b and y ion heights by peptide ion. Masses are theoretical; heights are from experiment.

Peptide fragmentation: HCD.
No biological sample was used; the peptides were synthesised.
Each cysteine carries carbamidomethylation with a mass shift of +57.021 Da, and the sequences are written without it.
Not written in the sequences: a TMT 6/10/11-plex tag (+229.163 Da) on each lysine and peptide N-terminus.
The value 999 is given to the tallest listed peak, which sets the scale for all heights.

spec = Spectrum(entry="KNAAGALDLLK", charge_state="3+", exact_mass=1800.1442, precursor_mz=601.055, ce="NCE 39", ms2=[
    (294.218, 33, "b(1)^2"),
    (351.239, 100, "b(2)^2"),
    (376.276, 383, "y(1)"),
    (386.758, 250, "b(3)^2"),
    (422.276, 216, "b(4)^2"),
    (450.787, 366, "b(5)^2"),
    (486.306, 483, "b(6)^2"),
    (489.360, 283, "y(2)"),
    (542.848, 166, "b(7)^2"),
    (587.428, 33, "b(1)"),
    (600.361, 999, "b(8)^2"),
    (602.444, 283, "y(3)"),
    (656.903, 166, "b(9)^2"),
    (701.471, 17, "b(2)"),
    (713.445, 50, "b(10)^2"),
    (717.471, 200, "y(4)"),
    (772.508, 17, "b(3)"),
    (830.555, 67, "y(5)"),
    (843.545, 17, "b(4)"),
    (900.567, 17, "b(5)"),
    (901.592, 33, "y(6)"),
    (958.613, 67, "y(7)"),
    (971.604, 33, "b(6)"),
    (1029.651, 17, "y(8)"),
    (1199.715, 50, "b(8)"),
    (1214.731, 17, "y(10)")
])

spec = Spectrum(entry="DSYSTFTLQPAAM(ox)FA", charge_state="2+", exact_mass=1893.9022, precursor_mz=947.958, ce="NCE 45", ms2=[
    (237.123, 210, "y(2)"),
    (345.197, 819, "b(1)"),
    (384.159, 100, "y(3)"),
    (432.229, 829, "b(2)"),
    (595.292, 769, "b(3)"),
    (623.286, 30, "y(6)"),
    (682.325, 919, "b(4)"),
    (783.372, 999, "b(5)"),
    (930.441, 480, "b(6)"),
    (1031.488, 370, "b(7)"),
    (1144.572, 50, "b(8)")
])

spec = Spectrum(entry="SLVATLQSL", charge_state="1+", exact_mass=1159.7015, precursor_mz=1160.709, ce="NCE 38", ms2=[
    (132.102, 10, "y(1)"),
    (317.202, 539, "b(1)"),
    (430.286, 999, "b(2)"),
    (529.355, 899, "b(3)"),
    (600.392, 719, "b(4)"),
    (701.440, 509, "b(5)"),
    (814.524, 100, "b(6)"),
    (942.582, 70, "b(7)"),
    (1029.614, 20, "b(8)")
])

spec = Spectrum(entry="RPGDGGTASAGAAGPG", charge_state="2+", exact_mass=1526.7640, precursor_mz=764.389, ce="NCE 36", ms2=[
    (173.092, 999, "y(2)"),
    (230.114, 480, "y(3)"),
    (301.151, 60, "y(4)"),
    (372.188, 10, "y(5)"),
    (386.271, 130, "b(1)"),
    (429.209, 10, "y(6)"),
    (471.254, 40, "b(8)^2"),
    (514.770, 110, "b(9)^2"),
    (550.288, 120, "b(10)^2"),
    (578.799, 649, "b(11)^2"),
    (614.318, 599, "b(12)^2"),
    (649.836, 320, "b(13)^2"),
    (655.372, 240, "b(4)"),
    (678.347, 250, "b(14)^2"),
    (941.500, 20, "b(8)"),
    (1028.532, 20, "b(9)"),
    (1099.569, 30, "b(10)"),
    (1142.507, 10, "y(15)"),
    (1156.591, 50, "b(11)"),
    (1227.628, 70, "b(12)"),
    (1298.665, 90, "b(13)"),
    (1355.687, 120, "b(14)")
])

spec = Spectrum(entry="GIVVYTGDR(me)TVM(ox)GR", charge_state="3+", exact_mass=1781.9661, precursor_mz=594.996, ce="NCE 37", ms2=[
    (175.119, 270, "y(1)"),
    (232.140, 120, "y(2)"),
    (287.192, 120, "b(1)"),
    (375.208, 180, "y(6)^2"),
    (400.276, 360, "b(2)"),
    (478.244, 50, "y(4)"),
    (499.344, 789, "b(3)"),
    (579.292, 80, "y(5)"),
    (598.413, 999, "b(4)"),
    (602.848, 120, "b(9)^2"),
    (653.372, 120, "b(10)^2"),
    (692.356, 50, "y(12)^2"),
    (702.906, 170, "b(11)^2"),
    (761.476, 240, "b(5)"),
    (776.424, 40, "b(12)^2"),
    (804.935, 60, "b(13)^2"),
    (862.524, 60, "b(6)"),
    (919.545, 40, "b(7)"),
    (1034.572, 260, "b(8)")
])